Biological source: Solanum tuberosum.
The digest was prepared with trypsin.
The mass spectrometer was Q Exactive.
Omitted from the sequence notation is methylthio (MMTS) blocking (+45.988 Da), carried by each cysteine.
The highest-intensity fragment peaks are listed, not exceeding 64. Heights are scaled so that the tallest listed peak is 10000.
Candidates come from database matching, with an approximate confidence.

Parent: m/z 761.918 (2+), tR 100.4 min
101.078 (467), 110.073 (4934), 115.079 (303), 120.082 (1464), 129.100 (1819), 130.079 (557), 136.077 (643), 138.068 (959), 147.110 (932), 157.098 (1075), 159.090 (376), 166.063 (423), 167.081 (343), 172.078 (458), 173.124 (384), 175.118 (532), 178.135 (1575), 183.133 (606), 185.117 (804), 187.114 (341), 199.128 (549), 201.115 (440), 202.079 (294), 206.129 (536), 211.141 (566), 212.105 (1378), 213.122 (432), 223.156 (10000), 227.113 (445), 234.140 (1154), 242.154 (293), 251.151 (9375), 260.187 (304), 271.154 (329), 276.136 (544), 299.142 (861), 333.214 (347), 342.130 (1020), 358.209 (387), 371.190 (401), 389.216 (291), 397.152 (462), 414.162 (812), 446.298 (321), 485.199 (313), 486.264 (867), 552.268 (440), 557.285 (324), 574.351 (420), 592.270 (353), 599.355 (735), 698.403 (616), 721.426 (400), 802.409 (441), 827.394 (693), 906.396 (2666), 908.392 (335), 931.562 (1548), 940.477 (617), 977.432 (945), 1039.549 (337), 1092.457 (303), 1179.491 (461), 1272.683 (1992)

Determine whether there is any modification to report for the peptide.
No, nothing to report.

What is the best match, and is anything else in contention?
1. HLPEDPLFQLVSK (0.99)

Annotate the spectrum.
223.156  a2+
251.151  b2+
110.073  imm. H
1272.683  y11+
931.562  y8+
120.082  imm. F
342.130  int. PED
599.355  int. PLFQL
276.136  int. FQ
802.409  b7+
552.268  int. PEDPL
574.351  y5+
721.426  y6+
592.270  b5+
333.214  y3+
446.298  y4+
389.216  int. LFQ